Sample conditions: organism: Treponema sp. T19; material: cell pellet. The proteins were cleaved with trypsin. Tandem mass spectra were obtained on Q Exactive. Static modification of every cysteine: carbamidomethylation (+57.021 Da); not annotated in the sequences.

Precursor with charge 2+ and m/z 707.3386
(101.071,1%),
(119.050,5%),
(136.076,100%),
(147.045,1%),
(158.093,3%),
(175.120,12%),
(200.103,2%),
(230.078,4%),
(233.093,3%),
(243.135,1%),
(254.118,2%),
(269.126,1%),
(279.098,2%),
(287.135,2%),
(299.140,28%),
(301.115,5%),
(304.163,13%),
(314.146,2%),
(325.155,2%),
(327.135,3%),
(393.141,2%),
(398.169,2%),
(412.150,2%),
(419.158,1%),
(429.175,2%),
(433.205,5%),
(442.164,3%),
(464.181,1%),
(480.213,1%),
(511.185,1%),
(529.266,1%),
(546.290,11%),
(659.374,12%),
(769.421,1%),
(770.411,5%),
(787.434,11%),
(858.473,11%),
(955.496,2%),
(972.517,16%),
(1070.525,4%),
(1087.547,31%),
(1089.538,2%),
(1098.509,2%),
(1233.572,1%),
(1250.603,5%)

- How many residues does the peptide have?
  Its length is 11 residues.

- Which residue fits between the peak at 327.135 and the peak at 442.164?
  A residue mass of 115.027, that of aspartate (D), matches the observed gap of 115.029.

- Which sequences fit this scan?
  #1 YYDNAQLLEER (confident, 99%)

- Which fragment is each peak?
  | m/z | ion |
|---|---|
| 101.07 | Q immonium |
| 136.08 | Y immonium |
| 158.09 | y1-NH3+ |
| 175.12 | y1+ |
| 200.10 | internal AQ |
| 230.08 | internal DN |
| 243.14 | internal LE |
| 279.10 | internal YD |
| 287.14 | y2-NH3+ |
| 299.14 | a2+ |
| 301.12 | internal DNA |
| 304.16 | y2+ |
| 314.15 | internal NAQ |
| 327.14 | b2+ |
| 393.14 | internal YDN |
| 429.18 | internal DNAQ |
| 433.21 | y3+ |
| 442.16 | b3+ |
| 464.18 | internal YDNA |
| 529.27 | y4-NH3+ |
| 546.29 | y4+ |
| 659.37 | y5+ |
| 769.42 | y6-H2O+ |
| 770.41 | y6-NH3+ |
| 787.43 | y6+ |
| 858.47 | y7+ |
| 955.50 | y8-NH3+ |
| 972.52 | y8+ |
| 1070.53 | y9-NH3+ |
| 1087.55 | y9+ |
| 1233.57 | y10-NH3+ |
| 1250.60 | y10+ |